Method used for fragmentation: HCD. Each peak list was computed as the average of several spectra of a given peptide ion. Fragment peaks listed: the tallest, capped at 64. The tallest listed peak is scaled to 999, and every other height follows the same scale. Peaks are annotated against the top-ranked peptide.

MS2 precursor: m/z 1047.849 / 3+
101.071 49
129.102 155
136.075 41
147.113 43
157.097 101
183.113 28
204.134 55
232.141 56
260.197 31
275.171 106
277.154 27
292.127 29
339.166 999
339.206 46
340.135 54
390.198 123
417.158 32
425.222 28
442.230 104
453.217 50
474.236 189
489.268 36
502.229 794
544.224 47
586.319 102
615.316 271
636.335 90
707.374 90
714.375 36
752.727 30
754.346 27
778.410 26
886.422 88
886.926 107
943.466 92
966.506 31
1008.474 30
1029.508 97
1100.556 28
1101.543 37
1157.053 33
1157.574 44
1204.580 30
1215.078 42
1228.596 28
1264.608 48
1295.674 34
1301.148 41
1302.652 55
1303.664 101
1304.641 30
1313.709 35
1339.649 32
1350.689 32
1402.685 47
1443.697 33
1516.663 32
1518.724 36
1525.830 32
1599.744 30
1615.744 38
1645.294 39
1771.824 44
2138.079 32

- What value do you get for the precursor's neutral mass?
  Applying (m/z − 1.00728) × 3 yields 3140.525 Da.

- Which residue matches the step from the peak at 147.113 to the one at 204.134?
  The interval measures 57.021 and matches glycine (G), residue mass 57.021.

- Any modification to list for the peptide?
  Yes; cyclisation to pyroglutamate on Q1 and carbamidomethylation on C16.

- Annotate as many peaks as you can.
  y1 +K = 147.113, y2 +G = 204.134, y3 +A = 275.171, y4 +D = 390.198, y5 +V = 489.268, y6 +F = 636.335, y7 +A = 707.374, y8 +A = 778.410, y11 +GGH = 1029.508, y12 +A = 1100.556, y13 +Q = 1228.596, y16 +VC(+57.02)Q = 1615.744, y18 +GV = 1771.824, y23(2+) = 1157.053, b3 +Q(-17.03)VQ = 339.166, b4 +Y = 502.229, b5 +L = 615.316, b6 +V = 714.375, b8 +DG = 886.422, y1-H2O = 129.102, y14-NH3 = 1339.649, a2 = 183.113, a4 = 474.236, internal GV = 157.097, internal YL = 277.154, internal QY = 292.127, internal C(+57.02)QQ = 417.158, imm(Q) = 101.071, imm(Y) = 136.075, y12 13C = 1101.543, y23(2+) 13C = 1157.574

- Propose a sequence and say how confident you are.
  Q(-17.03)VQYLVDGLEEIGVVC(+57.02)QQAGGHAAFVDAGK
P(correct): 0.99